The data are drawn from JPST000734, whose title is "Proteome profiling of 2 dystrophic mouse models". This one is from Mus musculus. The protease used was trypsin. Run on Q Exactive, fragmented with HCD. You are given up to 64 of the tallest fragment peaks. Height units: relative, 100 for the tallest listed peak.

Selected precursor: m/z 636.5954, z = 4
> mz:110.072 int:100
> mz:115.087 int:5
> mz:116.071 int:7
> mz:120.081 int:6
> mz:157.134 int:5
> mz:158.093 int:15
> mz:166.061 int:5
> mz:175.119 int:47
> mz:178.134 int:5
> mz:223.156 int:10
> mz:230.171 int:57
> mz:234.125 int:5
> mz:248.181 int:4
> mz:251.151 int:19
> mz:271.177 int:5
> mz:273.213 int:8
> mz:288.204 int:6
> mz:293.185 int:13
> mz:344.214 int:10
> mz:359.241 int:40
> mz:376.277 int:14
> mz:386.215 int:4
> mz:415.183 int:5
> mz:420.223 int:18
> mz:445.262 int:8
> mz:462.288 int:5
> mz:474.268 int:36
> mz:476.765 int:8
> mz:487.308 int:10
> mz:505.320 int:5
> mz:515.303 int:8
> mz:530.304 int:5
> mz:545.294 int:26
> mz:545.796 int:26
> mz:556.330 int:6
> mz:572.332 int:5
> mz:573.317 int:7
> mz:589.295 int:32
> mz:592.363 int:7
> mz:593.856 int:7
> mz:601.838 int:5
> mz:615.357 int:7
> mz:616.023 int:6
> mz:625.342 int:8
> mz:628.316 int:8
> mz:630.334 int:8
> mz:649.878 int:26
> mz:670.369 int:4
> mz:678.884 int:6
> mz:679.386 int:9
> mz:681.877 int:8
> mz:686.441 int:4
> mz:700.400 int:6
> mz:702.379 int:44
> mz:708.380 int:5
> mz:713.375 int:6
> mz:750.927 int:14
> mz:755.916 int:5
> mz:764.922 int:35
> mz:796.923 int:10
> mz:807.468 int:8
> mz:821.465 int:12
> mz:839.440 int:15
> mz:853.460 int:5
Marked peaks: y1 +R (175.119); y2 +L (288.204); y3 +A (359.241); y4 +D (474.268); y5 +D (589.295); y6 +L (702.379); y7 +H (839.440); y7^2+ (420.223); y8^2+ +L (476.765); b1 +(tmt)-N (344.214); b2 +T (445.262); b3 +Q (573.317); b8^2+ (681.877); y1-NH3 (158.093); y2-NH3 (271.177); b5-CH4SO (713.375); b7-H2O^2+ (615.357); internal LH-CO (223.156); internal LH (251.151); internal LDDA (415.183); Imm-H (110.072); tag ion (230.171)
Candidate sequences: {"(tmt)-NTQGM(ox)LK(tmt)DTQLHLDDALR": "confident"}
Modifications: a TMT 6/10/11-plex tag on the N-terminus, oxidation on M5 and a TMT 6/10/11-plex tag on K7
Molecular formula: C102[13C]8H185N29[15N]2O35S
Mass error: -2.1 ppm
Explained intensity: 57%
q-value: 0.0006
Observed mass: 2542.352 Da